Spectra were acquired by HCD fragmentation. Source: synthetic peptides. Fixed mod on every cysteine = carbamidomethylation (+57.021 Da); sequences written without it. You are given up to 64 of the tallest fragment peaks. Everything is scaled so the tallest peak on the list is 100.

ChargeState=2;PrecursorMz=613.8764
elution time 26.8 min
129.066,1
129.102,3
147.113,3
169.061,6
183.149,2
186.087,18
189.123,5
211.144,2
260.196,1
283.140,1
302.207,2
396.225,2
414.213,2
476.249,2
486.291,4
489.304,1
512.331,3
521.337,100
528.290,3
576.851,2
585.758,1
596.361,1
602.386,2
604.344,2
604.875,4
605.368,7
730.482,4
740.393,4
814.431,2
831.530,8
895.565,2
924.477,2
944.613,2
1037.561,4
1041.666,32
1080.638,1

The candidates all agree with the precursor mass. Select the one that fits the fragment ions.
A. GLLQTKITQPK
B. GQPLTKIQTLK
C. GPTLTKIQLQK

Best fit: B
Totals of matched b and y ions: 2 for A, 13 for B and 2 for C.

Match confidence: 0.99
Assignments: 521.337 [y9 2+]; 1041.666 [y9]; 186.087 [b2]; 831.530 [y7]; 605.368 [precursor-NH3 2+]; 169.061 [b2-NH3]; 604.875 [precursor-H2O 2+]; 730.482 [y6]; 512.331 [y9-H2O 2+]; 147.113 [y1]; 129.102 [y1-H2O]; 944.613 [y8]; 602.386 [y5]; 576.851 [y10-NH3 2+]; 211.144 [internal PL]; 396.225 [b4]; 183.149 [internal PL-CO]; 283.140 [b3]; 260.196 [y2]; 489.304 [y4]; 1080.638 [b10]